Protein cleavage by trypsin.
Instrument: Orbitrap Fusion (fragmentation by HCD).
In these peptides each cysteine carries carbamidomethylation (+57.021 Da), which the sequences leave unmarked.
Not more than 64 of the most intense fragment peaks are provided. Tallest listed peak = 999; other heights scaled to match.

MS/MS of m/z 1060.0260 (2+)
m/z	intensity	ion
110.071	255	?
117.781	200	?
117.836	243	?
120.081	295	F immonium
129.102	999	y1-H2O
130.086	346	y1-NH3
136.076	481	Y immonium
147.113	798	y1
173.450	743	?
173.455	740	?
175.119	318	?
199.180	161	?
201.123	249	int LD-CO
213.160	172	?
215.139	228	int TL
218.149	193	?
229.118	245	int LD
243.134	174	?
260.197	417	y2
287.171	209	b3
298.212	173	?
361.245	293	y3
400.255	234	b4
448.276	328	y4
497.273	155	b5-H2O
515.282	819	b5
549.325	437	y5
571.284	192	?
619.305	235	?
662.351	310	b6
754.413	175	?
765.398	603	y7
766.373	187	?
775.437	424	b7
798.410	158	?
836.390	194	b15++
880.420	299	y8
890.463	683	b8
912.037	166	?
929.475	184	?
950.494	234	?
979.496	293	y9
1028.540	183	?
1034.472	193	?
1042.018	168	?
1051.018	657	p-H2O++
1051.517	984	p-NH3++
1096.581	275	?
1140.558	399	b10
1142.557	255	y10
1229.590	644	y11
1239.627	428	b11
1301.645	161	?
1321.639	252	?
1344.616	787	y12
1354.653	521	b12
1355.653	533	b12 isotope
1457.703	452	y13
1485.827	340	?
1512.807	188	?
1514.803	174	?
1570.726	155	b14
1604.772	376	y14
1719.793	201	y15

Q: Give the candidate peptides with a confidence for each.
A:
* KGTLDFLDSYVDSETSTIK, probability 99%